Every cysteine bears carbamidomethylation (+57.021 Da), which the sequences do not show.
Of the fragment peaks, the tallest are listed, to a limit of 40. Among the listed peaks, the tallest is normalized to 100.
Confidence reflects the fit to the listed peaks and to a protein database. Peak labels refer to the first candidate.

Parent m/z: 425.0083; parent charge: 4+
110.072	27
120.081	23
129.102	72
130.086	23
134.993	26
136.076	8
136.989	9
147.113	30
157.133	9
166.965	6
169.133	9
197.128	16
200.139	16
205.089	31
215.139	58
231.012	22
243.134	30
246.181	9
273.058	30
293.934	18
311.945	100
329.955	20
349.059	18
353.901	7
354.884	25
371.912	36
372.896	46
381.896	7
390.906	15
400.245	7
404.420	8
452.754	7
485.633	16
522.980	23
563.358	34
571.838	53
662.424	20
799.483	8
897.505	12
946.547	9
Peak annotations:
147.113: y1
246.181: y2
563.358: y5
662.424: y6
799.483: y7
400.245: y7^2
946.547: y8
571.838: y10^2
485.633: y13^3
243.134: b2
129.102: y1-18
130.086: y1-17
215.139: a2
110.072: imm H
120.081: imm F
Best hit: IELAKPVFHVGFLVK
P(correct): 99%
Chemical formula: C84H133N19O18
Error: -2.1 ppm
Protein match: DNA-directed RNA polymerase II subunit RPB1 (POLR2A, P24928)
Location: 88-102
Taxon: Homo sapiens
Stretches of unproven order: I1-E2, L3-K5, P6-V7, G11-L13

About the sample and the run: The sample under study is from Homo sapiens. The fragmentation method was HCD.